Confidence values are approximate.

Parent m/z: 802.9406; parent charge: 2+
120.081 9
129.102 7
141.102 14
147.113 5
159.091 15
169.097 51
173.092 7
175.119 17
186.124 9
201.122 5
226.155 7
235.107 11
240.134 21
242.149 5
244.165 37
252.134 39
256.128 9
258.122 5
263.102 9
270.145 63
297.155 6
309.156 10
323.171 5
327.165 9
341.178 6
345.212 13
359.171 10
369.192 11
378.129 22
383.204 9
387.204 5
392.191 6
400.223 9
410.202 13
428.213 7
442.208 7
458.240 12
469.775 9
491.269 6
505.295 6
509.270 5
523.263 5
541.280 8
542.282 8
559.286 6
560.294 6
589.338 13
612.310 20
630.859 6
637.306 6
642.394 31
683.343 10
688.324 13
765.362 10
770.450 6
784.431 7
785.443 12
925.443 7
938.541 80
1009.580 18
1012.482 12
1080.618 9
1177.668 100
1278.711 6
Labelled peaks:
y1+ 175.12
y6+ 642.39
y7+ 770.45
y9+ 938.54
y9++ 469.78
y10+ 1009.58
y10++ 505.30
y11+ 1080.62
y12+ 1177.67
y12++ 589.34
y13+ 1278.71
b3+ 256.13
b4+ 327.17
b5+ 428.21
y13-H2O++ 630.86
b4-H2O+ 309.16
b5-H2O+ 410.20
internal-PAA 240.13
internal-ATP-H2O 252.13
internal-ATP 270.15
internal-PAQ 297.16
Candidate sequences:
1. AAP(ox)ATPAAPAQPGLLSR - favoured

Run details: The proteins had been digested by trypsin. The measurements used Q Exactive HF as the mass spectrometer and HCD for fragmentation.